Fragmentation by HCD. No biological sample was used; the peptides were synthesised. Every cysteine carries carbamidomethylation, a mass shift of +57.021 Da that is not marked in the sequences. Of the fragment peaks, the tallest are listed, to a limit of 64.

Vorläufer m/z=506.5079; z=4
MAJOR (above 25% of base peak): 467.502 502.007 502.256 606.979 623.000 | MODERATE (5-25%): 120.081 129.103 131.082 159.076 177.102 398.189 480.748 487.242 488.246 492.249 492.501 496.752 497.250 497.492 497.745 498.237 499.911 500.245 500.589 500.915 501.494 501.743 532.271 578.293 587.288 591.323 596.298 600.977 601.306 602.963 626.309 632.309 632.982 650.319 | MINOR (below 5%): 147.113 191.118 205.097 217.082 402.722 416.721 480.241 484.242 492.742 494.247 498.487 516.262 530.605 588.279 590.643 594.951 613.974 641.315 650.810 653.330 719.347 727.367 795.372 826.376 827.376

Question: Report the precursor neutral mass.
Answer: 2022.002 Da; that is (m/z − 1.00728) times 4.

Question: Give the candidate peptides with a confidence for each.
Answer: GFSRPSSLQAHQGVHTGEK (confidence 99%)

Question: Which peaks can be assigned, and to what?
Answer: 147.11 y1 | 727.37 y7 | 496.75 y9²⁺ | 532.27 y10²⁺ | 596.30 y11²⁺ | 606.98 y17³⁺ | 205.10 b2 | 632.31 b6 | 719.35 b7 | 416.72 b8²⁺ | 480.75 b9²⁺ | 516.26 b10²⁺ | 530.61 b15³⁺ | 626.31 b18³⁺ | 129.10 y1-H2O | 653.33 y6-NH3 | 587.29 y11-H2O²⁺ | 177.10 a2 | 502.01 parent-H2O⁴⁺ | 502.26 parent-NH3⁴⁺ | 131.08 int TG-CO | 159.08 int TG | 120.08 F immonium

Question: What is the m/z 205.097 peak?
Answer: You are looking at b2 at m/z 205.097, which corresponds to the first 2 residues (GF), charge 1+.

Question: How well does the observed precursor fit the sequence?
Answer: Calculated m/z: 506.5081; error: -0.3 ppm.